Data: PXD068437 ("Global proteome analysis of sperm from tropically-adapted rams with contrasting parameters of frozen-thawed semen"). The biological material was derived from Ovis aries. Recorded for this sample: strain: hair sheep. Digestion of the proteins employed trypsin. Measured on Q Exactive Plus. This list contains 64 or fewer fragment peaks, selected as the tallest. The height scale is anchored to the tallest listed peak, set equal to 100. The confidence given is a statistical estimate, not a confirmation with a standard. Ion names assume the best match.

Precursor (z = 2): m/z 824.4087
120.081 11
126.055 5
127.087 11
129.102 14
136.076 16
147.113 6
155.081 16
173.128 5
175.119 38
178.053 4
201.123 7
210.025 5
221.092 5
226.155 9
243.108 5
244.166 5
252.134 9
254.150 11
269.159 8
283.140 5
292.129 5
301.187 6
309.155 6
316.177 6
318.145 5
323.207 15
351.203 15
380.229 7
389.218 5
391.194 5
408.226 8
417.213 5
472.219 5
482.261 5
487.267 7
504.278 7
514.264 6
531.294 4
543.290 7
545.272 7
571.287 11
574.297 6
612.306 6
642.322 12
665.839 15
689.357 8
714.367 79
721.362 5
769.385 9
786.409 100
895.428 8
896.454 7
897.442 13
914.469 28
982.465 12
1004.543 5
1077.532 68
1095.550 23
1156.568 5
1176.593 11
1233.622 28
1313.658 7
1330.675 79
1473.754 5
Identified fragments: internal GP-28 at 127.087; immonium Y at 136.076; internal GP at 155.081; y1 at 175.119; b2 at 221.092; internal GPP at 252.134; internal PGV at 254.150; internal QPG at 283.140; internal YQ at 292.129; internal GPPG at 309.155; b3 at 318.145; internal PPGV at 351.203; y3 at 391.194; internal PGVY at 417.213; b5 at 472.219; y4 at 504.278; internal PPGVY at 514.264; a6 at 543.290; internal PGVYQ at 545.272; b6 at 571.287; internal PPGVYQ at 642.322; y12^2+ at 665.839; y6 at 689.357; y13^2+ at 714.367; y7-17 at 769.385; y7 at 786.409; y8-18 at 896.454; y8-17 at 897.442; y8 at 914.469; y9 at 1077.532; y10 at 1176.593; y11 at 1233.622; y12-17 at 1313.658; y12 at 1330.675
Rank 1: YGPPGVYQPGQLTDR, 0.99
Molecular formula: C74H110N20O23; Calculated mass: 1646.8053 Da; Precursor mass error: -1.5 ppm; Bonds covered: 11 of 14; Stretches of unproven order: Y1-G2, G10-Q11, T13-D14